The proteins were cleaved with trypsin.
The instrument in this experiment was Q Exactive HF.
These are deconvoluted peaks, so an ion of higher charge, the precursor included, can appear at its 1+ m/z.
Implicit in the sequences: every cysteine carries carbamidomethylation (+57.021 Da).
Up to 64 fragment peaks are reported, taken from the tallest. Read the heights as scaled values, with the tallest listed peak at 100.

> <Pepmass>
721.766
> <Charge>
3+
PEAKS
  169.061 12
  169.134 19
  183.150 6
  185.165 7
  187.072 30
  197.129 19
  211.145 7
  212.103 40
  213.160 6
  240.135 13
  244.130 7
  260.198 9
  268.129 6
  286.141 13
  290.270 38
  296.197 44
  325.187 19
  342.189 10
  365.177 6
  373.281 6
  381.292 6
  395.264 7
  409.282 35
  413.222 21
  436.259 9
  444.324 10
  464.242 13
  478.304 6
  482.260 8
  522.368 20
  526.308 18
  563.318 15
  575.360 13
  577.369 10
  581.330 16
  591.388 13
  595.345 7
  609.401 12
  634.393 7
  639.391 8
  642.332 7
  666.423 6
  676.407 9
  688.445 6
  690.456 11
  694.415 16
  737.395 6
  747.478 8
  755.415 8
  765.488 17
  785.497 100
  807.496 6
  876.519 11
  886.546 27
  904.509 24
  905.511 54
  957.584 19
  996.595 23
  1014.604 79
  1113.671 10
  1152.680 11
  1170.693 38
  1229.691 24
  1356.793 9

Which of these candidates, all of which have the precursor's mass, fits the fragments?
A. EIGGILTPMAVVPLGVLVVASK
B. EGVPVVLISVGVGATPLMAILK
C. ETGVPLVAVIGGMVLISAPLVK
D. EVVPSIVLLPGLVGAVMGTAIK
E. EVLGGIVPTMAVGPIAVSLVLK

EGVPVVLISVGVGATPLMAILK, option B.

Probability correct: 99%
Annotated peaks:
- b2-H2O+, 169.061
- internal VP-CO, 169.134
- internal PL-CO, 183.150
- internal VL-CO, 185.165
- b2+, 187.072
- internal VP, 197.129
- internal PL, 211.145
- internal VL, 213.160
- internal SVG, 244.130
- y2+, 260.198
- b3-H2O+, 268.129
- b3+, 286.141
- internal VPV, 296.197
- y3+, 373.281
- internal VPVV, 395.264
- internal PVVL, 409.282
- internal PLMA, 413.222
- y4+, 444.324
- b5+, 482.260
- internal PVVLI, 522.368
- internal PLMAI, 526.308
- b6-H2O+, 563.318
- y5+, 575.360
- b6+, 581.330
- internal PVVLIS, 609.401
- internal PLMAIL, 639.391
- a7+, 666.423
- b7-H2O+, 676.407
- y6+, 688.445
- b7+, 694.415
- y7+, 785.497
- b8+, 807.496
- b9-H2O+, 876.519
- y8+, 886.546
- y9+, 957.584
- y10-H2O+, 996.595
- y10+, 1014.604
- y11+, 1113.671
- y12-H2O+, 1152.680
- y12+, 1170.693
- y14+, 1356.793